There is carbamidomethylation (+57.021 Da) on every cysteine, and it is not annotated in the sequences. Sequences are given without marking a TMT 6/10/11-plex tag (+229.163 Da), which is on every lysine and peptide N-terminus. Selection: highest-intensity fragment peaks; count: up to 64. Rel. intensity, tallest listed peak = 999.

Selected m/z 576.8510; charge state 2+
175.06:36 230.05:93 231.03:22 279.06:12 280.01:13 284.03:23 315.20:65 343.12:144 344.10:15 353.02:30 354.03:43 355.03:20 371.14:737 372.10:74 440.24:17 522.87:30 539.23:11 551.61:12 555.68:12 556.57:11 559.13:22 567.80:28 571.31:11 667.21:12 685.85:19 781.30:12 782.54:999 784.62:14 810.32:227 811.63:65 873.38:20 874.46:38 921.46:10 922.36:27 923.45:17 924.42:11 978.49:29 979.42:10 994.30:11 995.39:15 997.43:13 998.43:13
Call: LPVQDPVR
Estimated probability: 0.98
Modified residues: only the fixed ones
Elemental formula: C49[13C]4H90N13[15N]O14
Monoisotopic mass: 1151.6865 Da
Intensity explained: 77%
Bond coverage: 3 of 7
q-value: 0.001
From protein: Nesprin-1 (Syne1, Q6ZWR6)
Location: 1088-1095
Precursor neutral mass: 1151.687 Da
Order taken from the database: P2-D5, P6-V7
Marked peaks: y1 175.06, a1 315.20, b1 343.12, y3 371.14, y3 13C 372.10, precursor-H2O++ 567.80, b5 782.54, y7 810.32, b7 978.49, b7 13C 979.42

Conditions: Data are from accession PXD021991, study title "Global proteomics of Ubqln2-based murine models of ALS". The study covers Homo sapiens and Mus musculus. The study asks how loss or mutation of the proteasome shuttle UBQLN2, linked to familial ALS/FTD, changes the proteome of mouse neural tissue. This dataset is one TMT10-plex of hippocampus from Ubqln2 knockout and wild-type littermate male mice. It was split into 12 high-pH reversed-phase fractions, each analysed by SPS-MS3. Sample details: material: hippocampus; tmt channels: Ubqln2 knockout and wild type littermates mixed; method: TMT10-plex SPS-MS3, Orbitrap Fusion; fraction: 6. Protein cleavage by trypsin. MS2 fragmentation method: CID. Fragment masses are of low resolution, good to about 0.5 m/z.